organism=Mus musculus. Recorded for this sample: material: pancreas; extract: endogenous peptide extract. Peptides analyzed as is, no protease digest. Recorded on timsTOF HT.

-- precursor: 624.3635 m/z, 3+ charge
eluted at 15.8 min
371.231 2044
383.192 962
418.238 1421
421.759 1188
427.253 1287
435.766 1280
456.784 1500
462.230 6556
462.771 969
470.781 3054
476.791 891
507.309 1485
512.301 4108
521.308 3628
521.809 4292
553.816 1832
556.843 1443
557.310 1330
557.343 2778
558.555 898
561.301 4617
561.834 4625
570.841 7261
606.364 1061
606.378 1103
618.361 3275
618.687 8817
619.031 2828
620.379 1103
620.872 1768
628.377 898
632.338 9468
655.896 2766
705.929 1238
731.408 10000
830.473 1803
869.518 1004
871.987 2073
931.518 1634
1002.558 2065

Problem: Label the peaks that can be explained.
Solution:
  371.231 b7++
  462.230 y6
  470.781 b9++
  512.301 b10-H2O++
  521.308 b10++
  521.809 b10++ 13C
  561.301 y7
  561.834 b11-H2O++
  570.841 b11++
  618.361 prec-H2O+++
  618.687 prec-NH3+++
  620.379 b12++
  628.377 b6
  632.338 y8
  655.896 b13++
  731.408 y9
  830.473 y10
  869.518 b8
  871.987 y19++
  931.518 y11
  1002.558 y12

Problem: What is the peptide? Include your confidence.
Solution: {"KSQGKVLQATVVAVGSGGKG": 0.99}

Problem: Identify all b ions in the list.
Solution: b6, b7, b8, b9, b10, b11, b12 and b13.

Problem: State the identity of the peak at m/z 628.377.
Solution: mz=628.377; ion=b6; description=the first 6 residues (KSQGKV), charge 1+

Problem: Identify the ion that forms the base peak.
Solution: The peak at m/z 731.408 belongs to y9, i.e. the last 9 residues (VAVGSGGKG), charge 1+.